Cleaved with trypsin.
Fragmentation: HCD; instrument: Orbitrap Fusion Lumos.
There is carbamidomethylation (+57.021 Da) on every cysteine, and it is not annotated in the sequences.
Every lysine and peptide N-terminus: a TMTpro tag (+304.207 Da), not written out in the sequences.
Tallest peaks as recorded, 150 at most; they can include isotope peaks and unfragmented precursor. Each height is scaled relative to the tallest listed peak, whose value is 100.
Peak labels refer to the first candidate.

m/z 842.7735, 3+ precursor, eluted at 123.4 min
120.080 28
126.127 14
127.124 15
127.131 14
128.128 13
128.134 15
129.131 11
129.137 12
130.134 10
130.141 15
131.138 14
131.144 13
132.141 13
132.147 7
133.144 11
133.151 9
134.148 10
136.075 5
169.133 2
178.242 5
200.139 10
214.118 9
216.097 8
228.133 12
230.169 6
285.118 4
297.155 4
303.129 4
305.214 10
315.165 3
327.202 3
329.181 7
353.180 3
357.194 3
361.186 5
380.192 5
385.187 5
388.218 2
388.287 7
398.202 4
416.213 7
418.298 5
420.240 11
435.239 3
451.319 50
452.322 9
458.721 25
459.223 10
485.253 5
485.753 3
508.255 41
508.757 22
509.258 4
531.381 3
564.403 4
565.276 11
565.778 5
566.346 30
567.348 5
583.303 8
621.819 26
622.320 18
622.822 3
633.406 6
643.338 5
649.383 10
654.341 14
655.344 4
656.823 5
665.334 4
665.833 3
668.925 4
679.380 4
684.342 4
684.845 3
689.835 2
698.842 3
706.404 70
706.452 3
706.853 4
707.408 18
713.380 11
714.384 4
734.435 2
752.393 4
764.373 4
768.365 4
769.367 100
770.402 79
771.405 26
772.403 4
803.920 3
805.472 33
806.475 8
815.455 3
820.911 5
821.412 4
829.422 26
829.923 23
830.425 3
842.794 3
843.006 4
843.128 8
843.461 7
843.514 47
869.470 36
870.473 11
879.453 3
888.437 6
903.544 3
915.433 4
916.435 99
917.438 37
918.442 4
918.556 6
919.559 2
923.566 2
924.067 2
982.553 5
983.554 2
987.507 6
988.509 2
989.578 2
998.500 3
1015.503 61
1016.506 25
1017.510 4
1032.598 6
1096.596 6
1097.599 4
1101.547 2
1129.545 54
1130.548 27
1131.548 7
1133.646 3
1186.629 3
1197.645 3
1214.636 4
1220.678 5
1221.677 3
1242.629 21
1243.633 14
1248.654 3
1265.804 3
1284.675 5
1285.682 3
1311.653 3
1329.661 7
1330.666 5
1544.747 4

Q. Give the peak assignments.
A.
* 451.319 = y1
* 566.346 = y2
* 713.380 = y3
* 357.194 = y3++
* 770.402 = y4
* 869.470 = y5
* 435.239 = y5++
* 982.553 = y6
* 1096.596 = y7
* 1197.645 = y8
* 1284.675 = y9
* 420.240 = b1
* 583.303 = b2
* 654.341 = b3
* 769.367 = b4
* 916.435 = b5
* 1015.503 = b6
* 1129.545 = b7
* 1242.629 = b8
* 1329.661 = b9
* 1544.747 = b11
* 649.383 = y3-CH4SO
* 706.404 = y4-CH4SO
* 752.393 = y4-H2O
* 805.472 = y5-CH4SO
* 918.556 = y6-CH4SO
* 1032.598 = y7-CH4SO
* 1133.646 = y8-CH4SO
* 1220.678 = y9-CH4SO
* 1311.653 = b9-H2O
* 888.437 = a5
* 987.507 = a6
* 1101.547 = a7
* 1214.636 = a8
* 200.139 = internal NL-CO
* 214.118 = internal VN
* 216.097 = internal TN
* 228.133 = internal NL
* 285.118 = internal STN-H2O
* 297.155 = internal NLS-H2O
* 303.129 = internal STN
* 315.165 = internal NLS
* 327.202 = internal VNL
* 329.181 = internal TNL
* 361.186 = internal FVN
* 416.213 = internal NLST
* 120.080 = immonium F
* 136.075 = immonium Y
* 305.214 = tag ion
* 126.127 = reporter ion
* 127.124 = reporter ion
* 127.131 = reporter ion
* 128.128 = reporter ion
* 128.134 = reporter ion
* 129.131 = reporter ion
* 129.137 = reporter ion
* 130.134 = reporter ion
* 130.141 = reporter ion
* 131.138 = reporter ion
* 131.144 = reporter ion
* 132.141 = reporter ion
* 132.147 = reporter ion
* 133.144 = reporter ion
* 133.151 = reporter ion
* 134.148 = reporter ion
* 452.322 = y1 iso1
* 567.348 = y2 iso1
* 655.344 = b3 iso1
* 707.408 = y4-CH4SO iso1
* 714.384 = y3 iso1
* 771.405 = y4 iso1
* 772.403 = y4 iso2
* 806.475 = y5-CH4SO iso1
* 870.473 = y5 iso1
* 917.438 = b5 iso1
* 918.442 = b5 iso2
* 919.559 = y6-CH4SO iso1
* 983.554 = y6 iso1
* 988.509 = a6 iso1
* 1016.506 = b6 iso1
* 1017.510 = b6 iso2
* 1097.599 = y7 iso1
* 1130.548 = b7 iso1
* 1131.548 = b7 iso2
* 1221.677 = y9-CH4SO iso1
* 1243.633 = b8 iso1
* 1285.682 = y9 iso1
* 1330.666 = b9 iso1

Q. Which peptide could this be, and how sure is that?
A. DYADFVNLSTNLVGM[Oxidation]DK
Probability correct: 99%